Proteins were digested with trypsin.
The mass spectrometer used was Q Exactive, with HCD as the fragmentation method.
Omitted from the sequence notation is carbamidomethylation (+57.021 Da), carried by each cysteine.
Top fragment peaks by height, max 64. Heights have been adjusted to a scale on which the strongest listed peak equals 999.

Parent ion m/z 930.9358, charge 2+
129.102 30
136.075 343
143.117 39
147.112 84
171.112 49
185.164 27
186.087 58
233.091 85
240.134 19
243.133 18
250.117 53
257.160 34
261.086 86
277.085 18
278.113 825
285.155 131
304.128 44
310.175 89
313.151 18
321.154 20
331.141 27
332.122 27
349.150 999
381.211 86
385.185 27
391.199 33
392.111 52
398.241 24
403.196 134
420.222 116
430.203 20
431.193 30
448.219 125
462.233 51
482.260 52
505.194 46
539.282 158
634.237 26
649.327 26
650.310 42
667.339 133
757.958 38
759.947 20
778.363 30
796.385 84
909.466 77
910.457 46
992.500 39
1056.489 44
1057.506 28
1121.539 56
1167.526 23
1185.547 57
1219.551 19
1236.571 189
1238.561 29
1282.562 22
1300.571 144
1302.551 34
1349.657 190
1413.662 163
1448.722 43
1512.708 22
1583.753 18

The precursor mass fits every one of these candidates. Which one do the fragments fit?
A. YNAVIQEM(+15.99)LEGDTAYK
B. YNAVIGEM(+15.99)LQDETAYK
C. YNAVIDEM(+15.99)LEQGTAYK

C, sequence YNAVIDEM(+15.99)LEQGTAYK. Ion types: b and y; matched: 11 for A, 11 for B and 17 for C.

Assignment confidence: 0.99
Assigned peaks:
* 349.150 = b3
* 278.113 = b2
* 136.075 = immonium Y
* 1349.657 = y12-CH4SO
* 1236.571 = y11-CH4SO
* 1413.662 = y12
* 539.282 = y5
* 1300.571 = y11
* 667.339 = y6
* 285.155 = int NAV
* 448.219 = b4
* 420.222 = a4
* 310.175 = y2
* 381.211 = y3
* 261.086 = b2-NH3
* 796.385 = y7
* 147.112 = y1
* 909.466 = y8
* 186.087 = int NA
* 1185.547 = y10
* 1121.539 = y10-CH4SO
* 250.117 = a2
* 482.260 = y4
* 392.111 = int DEM(+15.99)
* 171.112 = int AV
* 505.194 = int IDEM(+15.99)
* 1056.489 = y9
* 1448.722 = y13-CH4SO
* 650.310 = y6-NH3
* 143.117 = int AV-CO
* 992.500 = y9-CH4SO
* 778.363 = y7-H2O
* 431.193 = b4-NH3
* 129.102 = y1-H2O
* 332.122 = b3-NH3
* 331.141 = b3-H2O
* 649.327 = y6-H2O
* 398.241 = int NAVI
* 1167.526 = y10-H2O
* 1282.562 = y11-H2O
* 1512.708 = y13
* 430.203 = b4-H2O
* 321.154 = a3
* 277.085 = int EM(+15.99)
* 243.133 = int LE
* 1583.753 = y14